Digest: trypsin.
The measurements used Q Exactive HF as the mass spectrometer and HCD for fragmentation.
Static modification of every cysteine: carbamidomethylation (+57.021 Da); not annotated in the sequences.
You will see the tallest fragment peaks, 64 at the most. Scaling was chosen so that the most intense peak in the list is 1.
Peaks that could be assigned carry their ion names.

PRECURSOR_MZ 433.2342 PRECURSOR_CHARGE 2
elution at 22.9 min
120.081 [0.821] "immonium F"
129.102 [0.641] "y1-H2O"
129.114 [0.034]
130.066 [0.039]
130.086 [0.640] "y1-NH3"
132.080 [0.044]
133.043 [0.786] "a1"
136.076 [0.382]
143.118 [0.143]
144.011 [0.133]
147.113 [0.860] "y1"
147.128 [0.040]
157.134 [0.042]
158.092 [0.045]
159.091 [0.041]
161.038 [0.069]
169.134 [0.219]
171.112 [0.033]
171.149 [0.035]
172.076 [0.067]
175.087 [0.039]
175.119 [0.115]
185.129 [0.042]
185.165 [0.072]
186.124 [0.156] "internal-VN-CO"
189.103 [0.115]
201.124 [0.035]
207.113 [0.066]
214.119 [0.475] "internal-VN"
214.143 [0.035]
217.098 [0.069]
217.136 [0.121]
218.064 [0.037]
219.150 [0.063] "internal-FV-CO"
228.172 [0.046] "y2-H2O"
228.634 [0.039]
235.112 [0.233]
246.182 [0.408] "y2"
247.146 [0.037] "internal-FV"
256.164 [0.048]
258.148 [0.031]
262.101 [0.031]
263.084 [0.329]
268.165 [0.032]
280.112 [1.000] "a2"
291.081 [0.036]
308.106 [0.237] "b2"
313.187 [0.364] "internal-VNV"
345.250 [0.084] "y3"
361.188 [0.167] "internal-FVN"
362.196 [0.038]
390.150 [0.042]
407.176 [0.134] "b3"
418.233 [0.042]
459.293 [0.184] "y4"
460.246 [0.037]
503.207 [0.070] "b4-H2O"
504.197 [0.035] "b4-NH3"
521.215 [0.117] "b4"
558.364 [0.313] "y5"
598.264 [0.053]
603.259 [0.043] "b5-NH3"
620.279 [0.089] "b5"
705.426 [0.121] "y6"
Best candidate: CFVNVVK (confident, 99%)
Modifications: only the fixed ones
Precursor mass error: +1.3 ppm
Explained intensity: 72%
Bond coverage: 6 of 6
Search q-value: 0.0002
Precursor neutral mass: 864.454 Da
Stretches of unproven order: none